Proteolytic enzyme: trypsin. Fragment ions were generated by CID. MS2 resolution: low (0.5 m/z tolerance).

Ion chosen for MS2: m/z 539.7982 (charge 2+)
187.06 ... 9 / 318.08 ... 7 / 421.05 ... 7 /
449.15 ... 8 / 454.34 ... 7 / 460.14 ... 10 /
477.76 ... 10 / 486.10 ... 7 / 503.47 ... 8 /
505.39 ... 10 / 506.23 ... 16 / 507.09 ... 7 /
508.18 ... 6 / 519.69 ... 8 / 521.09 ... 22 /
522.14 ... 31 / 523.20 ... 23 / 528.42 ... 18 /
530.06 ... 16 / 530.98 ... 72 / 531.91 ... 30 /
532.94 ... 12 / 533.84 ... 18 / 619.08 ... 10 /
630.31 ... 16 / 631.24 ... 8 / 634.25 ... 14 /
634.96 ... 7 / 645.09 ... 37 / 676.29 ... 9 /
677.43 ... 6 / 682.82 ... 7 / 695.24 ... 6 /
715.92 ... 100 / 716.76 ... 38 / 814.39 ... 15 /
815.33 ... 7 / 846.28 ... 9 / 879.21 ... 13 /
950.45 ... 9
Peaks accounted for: 530.98 p-H2O++, 630.31 y6, 814.39 y8, 460.14 y4, 449.15 b4, 631.24 y6 isotope, 815.33 y8 isotope, 421.05 a4, 318.08 b3-H2O
Sequences that fit:
1. YTALVAQNAK (90%)
Modifications: none
Elemental formula: C48H79N13O15
Error: -0.0 ppm
Matched intensity: 22%